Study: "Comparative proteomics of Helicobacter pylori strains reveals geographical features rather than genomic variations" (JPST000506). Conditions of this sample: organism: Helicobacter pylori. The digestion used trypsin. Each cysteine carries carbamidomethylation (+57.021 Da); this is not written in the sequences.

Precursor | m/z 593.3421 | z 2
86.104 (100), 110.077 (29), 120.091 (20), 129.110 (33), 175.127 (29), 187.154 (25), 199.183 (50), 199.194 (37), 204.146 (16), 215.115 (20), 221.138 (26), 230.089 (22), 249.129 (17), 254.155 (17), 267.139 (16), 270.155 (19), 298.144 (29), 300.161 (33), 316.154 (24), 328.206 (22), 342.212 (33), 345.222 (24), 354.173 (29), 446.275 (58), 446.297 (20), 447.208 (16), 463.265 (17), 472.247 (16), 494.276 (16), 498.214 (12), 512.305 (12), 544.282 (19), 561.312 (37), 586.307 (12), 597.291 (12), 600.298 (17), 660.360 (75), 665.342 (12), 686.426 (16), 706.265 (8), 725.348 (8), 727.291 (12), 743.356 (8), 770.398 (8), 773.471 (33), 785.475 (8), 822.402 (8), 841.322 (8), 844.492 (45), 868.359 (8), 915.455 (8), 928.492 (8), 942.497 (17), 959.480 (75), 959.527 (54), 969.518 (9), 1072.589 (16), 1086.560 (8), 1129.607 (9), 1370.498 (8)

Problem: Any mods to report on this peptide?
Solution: Nope.

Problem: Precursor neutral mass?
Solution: 1184.670 Da [(m/z − 1.00728) × 2].

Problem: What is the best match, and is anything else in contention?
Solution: IIDAIVDTIGR (99%)

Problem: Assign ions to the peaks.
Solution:
y3	345.222
y4	446.275
y5	561.312
y6	660.360
y7	773.471
y8	844.492
y9	959.527
y10	1072.589
b3	342.212
y2-NH3	215.115
y3-NH3	328.206
y5-NH3	544.282
y9-NH3	942.497
a2	199.183
internal VDT-H2O	298.144
internal IDA	300.161
internal VDT	316.154

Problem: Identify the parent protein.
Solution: NADH-quinone oxidoreductase subunit L (DD776_07020, A0A496J9S4, Helicobacter pylori), residues 562 to 572 (not unique: other genes encoding it, 20).

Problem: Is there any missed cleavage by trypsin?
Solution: None were missed.